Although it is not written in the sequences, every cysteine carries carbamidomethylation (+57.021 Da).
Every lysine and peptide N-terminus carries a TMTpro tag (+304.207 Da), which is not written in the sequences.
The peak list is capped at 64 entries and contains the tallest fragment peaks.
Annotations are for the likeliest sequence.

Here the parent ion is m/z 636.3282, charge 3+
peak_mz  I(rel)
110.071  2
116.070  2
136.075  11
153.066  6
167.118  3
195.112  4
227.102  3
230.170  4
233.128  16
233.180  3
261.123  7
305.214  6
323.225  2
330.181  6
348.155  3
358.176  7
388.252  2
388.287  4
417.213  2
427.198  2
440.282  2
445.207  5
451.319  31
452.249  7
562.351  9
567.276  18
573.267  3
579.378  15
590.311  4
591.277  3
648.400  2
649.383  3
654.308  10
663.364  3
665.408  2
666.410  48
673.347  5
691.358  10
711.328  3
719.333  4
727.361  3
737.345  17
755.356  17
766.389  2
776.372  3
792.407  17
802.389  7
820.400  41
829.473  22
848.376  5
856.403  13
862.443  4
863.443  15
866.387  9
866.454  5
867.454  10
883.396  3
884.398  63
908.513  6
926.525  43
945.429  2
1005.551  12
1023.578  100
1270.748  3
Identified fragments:
ion	m/z
y6	1023.578
b5	884.398
y3	666.410
y5	926.525
b5-CH4SO	820.400
y1	451.319
y4	829.473
b2	567.276
b4	755.356
b4-H2O	737.345
int. PY-CO	233.128
y2	579.378
a5	856.403
imm. Y	136.075
b3	654.308
b4-CH4SO	691.358
b5-H2O	866.387
y2-NH3	562.351
b1	452.249
int. PPY	358.176
int. PY	261.123
tag ion	305.214
y5-H2O	908.513
int. PPYS	445.207
b3-CH4SO	590.311
int. PP	195.112
int. PYS	348.155
y3-NH3	649.383
a4	727.361
int. EP	227.102
int. PP-CO	167.118
int. PPYSQ	573.267
y3-H2O	648.400
Shortlist:
1. M(+15.99)DSTEPPYSQK [0.99]
Modified residues: oxidation on M1 | Formula: C70[13C]14H133N15[15N]4O28S | Error: -0.6 ppm | Cleavages seen: 10 of 10 | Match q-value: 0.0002

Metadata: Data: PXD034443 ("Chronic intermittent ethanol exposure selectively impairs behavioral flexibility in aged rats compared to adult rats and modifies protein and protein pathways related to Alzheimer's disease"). Biological source: Rattus norvegicus. Recorded for this sample: material: hippocampus; time: aged (70 weeks old at start); tmt mix: ethanol gavage and water gavage rats; fraction: 22. Protease: trypsin. Data were collected on Q Exactive HF.